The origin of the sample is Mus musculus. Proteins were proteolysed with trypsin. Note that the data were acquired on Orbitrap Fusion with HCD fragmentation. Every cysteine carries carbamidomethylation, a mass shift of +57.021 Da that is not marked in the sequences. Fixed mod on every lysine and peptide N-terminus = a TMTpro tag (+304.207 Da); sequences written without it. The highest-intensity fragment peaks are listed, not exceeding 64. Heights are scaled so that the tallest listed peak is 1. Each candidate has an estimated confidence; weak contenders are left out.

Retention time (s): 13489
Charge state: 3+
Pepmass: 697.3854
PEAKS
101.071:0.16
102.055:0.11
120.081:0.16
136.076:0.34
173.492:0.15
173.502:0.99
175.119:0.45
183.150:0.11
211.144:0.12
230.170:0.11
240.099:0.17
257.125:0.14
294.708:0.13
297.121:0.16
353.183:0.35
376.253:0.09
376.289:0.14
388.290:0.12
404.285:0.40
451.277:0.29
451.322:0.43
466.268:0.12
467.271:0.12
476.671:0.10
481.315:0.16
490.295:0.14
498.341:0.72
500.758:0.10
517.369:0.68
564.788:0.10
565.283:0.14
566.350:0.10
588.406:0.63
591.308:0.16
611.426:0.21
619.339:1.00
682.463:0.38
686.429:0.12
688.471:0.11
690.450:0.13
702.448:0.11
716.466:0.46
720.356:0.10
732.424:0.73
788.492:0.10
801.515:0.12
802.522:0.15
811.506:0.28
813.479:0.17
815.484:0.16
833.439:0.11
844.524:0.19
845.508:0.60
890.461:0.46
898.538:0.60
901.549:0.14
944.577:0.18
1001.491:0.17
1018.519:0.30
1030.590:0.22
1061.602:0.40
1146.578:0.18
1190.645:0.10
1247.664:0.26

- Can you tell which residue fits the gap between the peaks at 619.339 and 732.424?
  Measured gap 113.085 versus residue mass 113.084: a match to leucine or isoleucine (L/I).

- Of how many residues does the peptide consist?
  16 residues.

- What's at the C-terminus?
  R = arginine.

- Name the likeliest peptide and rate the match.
  ANEILVQQGLESLTDR
How sure: confident, 99%
Other candidates: none close

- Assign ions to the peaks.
  101.07 [imm Q] | 102.06 [imm E] | 175.12 [y1] | 376.25 [b1] | 490.30 [b2] | 500.76 [y9-H2O^2+] | 564.79 [y10-H2O^2+] | 565.28 [y10-NH3^2+] | 591.31 [y5] | 619.34 [b3] | 720.36 [y6] | 732.42 [b4] | 833.44 [y7] | 845.51 [b5] | 890.46 [y8] | 944.58 [b6] | 1001.49 [y9-NH3] | 1018.52 [y9] | 1146.58 [y10]
Probably co-isolated: VLAQQGEYSEAIPILR, charge 3, m/z 697.73; its peaks: 498.34 [y4] | 517.37 [b2] | 588.41 [b3] | 611.43 [y5] | 682.46 [y6] | 716.47 [b4] | 811.51 [y7] | 844.52 [b5] | 898.54 [y8] | 901.55 [b6] | 1030.59 [b7] | 1061.60 [y9] | 1190.65 [y10] | 1247.66 [y11]